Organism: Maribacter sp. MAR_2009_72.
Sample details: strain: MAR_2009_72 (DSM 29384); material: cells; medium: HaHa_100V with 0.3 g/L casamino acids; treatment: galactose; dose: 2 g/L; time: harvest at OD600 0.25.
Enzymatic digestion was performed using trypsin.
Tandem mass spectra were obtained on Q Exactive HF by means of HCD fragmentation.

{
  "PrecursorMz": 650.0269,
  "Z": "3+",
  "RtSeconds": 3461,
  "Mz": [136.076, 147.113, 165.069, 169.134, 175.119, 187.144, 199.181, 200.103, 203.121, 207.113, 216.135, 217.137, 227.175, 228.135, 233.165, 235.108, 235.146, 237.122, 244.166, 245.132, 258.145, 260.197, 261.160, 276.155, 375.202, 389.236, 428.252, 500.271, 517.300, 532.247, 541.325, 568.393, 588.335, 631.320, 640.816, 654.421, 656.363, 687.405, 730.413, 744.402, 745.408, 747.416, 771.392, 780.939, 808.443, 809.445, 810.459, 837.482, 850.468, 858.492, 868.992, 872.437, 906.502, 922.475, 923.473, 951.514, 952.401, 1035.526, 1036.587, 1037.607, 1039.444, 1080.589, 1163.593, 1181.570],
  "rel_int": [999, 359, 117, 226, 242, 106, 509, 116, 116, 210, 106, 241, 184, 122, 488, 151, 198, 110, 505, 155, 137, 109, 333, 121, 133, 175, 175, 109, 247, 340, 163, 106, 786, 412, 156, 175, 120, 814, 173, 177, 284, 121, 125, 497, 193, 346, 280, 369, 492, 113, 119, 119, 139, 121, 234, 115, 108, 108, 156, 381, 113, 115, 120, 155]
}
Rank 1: LIKEGIIDDTYVAQLEK [99%]
Modified residues: none
Matched intensity: 39%
Bonds covered: 11 of 16
Measured neutral mass: 1947.059 Da
Peaks accounted for:
- 147.113: y1
- 276.155: y2
- 389.236: y3
- 517.300: y4
- 588.335: y5
- 687.405: y6
- 850.468: y7
- 951.514: y8
- 1181.570: y10
- 227.175: b2
- 654.421: b6
- 258.145: y2-H2O
- 500.271: y4-NH3
- 169.134: b3-H2O²⁺
- 1080.589: b10-H2O
- 199.181: a2
- 428.252: internal-IKEG
- 136.076: immonium Y